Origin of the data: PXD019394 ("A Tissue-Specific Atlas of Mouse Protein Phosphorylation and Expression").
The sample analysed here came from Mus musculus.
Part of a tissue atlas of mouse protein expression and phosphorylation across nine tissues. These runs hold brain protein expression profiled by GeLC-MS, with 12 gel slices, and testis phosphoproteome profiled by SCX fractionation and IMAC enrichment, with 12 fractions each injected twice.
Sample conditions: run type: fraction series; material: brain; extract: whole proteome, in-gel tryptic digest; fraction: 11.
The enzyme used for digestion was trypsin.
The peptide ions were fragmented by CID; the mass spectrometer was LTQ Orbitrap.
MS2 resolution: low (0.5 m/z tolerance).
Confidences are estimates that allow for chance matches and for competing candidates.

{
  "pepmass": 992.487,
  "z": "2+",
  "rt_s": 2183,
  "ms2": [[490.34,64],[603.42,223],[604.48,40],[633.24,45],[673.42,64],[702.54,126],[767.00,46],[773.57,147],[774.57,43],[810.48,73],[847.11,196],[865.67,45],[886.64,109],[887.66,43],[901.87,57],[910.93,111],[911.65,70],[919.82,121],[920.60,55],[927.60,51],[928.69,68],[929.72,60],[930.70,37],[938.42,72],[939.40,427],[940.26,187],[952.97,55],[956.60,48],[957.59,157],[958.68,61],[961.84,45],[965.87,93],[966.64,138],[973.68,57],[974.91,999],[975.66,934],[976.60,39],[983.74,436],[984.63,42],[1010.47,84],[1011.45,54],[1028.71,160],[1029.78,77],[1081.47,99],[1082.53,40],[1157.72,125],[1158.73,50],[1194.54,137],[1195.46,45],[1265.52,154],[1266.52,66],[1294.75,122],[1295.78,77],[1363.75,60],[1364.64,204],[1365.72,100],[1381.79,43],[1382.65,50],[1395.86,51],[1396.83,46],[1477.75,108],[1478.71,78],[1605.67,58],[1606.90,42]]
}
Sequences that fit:
* QYC(cam)HTHEAALAVIQSQK (prob. 0.99)
Modified residues: carbamidomethylation on C3 | Chemical formula: C85H134N26O27S | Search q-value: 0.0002 | Protein match: C-type lectin domain family 2 member L (Clec2l, P0C7M9) | Taxon: Mus musculus | Measured neutral mass: 1982.959 Da
Fragment annotation: 490.34 is y4; 603.42 is y5 +I; 702.54 is y6 +V; 773.57 is y7 +A; 886.64 is y8 +L; 957.59 is y9 +A; 1028.71 is y10 +A; 1157.72 is y11 +E; 1294.75 is y12 +H; 1395.86 is y13 +T; 767.00 is y14++ +H; 847.11 is y15++ +C(cam); 928.69 is y16++ +Y; 1381.79 is b12; 673.42 is b5-NH3; 810.48 is b6-NH3; 938.42 is b7-H2O; 939.40 is b7-NH3; 1010.47 is b8-NH3; 1081.47 is b9-NH3; 1194.54 is b10-NH3; 1265.52 is b11-NH3; 1363.75 is b12-H2O; 1364.64 is b12-NH3; 1477.75 is b13-NH3; 919.82 is y16-H2O++ or b16++; 983.74 is parent-H2O++; 604.48 is y5 isotope; 774.57 is y7 isotope; 887.66 is y8 isotope; 940.26 is b7-NH3 isotope; 958.68 is y9 isotope; 1011.45 is b8-NH3 isotope; 1029.78 is y10 isotope; 1082.53 is b9-NH3 isotope; 1158.73 is y11 isotope; 1195.46 is b10-NH3 isotope; 1266.52 is b11-NH3 isotope; 1295.78 is y12 isotope; 1365.72 is b12-NH3 isotope; 1396.83 is y13 isotope; 1478.71 is b13-NH3 isotope